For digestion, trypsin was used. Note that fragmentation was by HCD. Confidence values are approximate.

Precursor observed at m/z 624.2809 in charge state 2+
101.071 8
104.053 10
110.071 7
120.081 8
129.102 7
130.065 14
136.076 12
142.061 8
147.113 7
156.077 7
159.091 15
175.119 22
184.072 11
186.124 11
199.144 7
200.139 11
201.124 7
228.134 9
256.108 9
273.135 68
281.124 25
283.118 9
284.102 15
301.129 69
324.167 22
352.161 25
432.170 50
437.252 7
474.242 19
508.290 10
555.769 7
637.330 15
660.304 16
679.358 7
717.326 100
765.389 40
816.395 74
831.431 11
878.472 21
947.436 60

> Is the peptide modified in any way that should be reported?
No reportable modification.

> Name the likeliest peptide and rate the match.
NWMVGGEGGAGGR, 99%

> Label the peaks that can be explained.
104.053 imm. M | 159.091 imm. W | 175.119 y1 | 273.135 a2 | 283.118 b2-18 | 284.102 b2-17 | 301.129 b2 | 432.170 b3 | 474.242 y6 | 660.304 y8 | 717.326 y9 | 816.395 y10 | 947.436 y11

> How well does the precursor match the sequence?
The expected m/z is 624.2829, making the error -3.2 ppm.

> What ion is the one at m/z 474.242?
m/z 474.242 is labelled y6, which refers to the last 6 residues (GGAGGR), charge 1+.

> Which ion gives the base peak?
The signal at m/z 717.326 is annotated y9: the last 9 residues (GGEGGAGGR), charge 1+.

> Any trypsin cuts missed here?
None were missed.